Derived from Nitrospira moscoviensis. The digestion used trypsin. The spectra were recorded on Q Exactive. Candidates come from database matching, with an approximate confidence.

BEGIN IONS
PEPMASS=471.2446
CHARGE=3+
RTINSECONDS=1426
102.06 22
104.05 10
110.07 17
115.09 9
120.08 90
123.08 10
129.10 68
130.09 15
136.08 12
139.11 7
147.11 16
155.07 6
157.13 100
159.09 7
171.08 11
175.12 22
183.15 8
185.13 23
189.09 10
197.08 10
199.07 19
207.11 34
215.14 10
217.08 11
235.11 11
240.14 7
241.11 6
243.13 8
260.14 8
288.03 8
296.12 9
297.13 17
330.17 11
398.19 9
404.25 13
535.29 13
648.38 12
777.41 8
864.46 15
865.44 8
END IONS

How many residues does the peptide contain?
It has 12 residues.

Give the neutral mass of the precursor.
1410.712 Da = 3 × (m/z − 1.00728).

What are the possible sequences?
ALESFSEIMKEK
Estimated confidence: 0.99

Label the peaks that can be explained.
102.06 -> imm(E), 104.05 -> imm(M), 120.08 -> imm(F), 129.10 -> y1-H2O, 130.09 -> y1-NH3, 147.11 -> y1, 157.13 -> a2, 185.13 -> b2, 189.09 -> internal ES-CO, 199.07 -> internal ES-H2O, 207.11 -> internal SF-CO, 215.14 -> internal LE-CO, 217.08 -> internal ES, 235.11 -> internal SF, 243.13 -> internal LE, 260.14 -> internal MK, 330.17 -> internal LES, 404.25 -> y3, 535.29 -> y4, 648.38 -> y5, 777.41 -> y6, 864.46 -> y7

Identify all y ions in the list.
y1, y3, y4, y5, y6 and y7.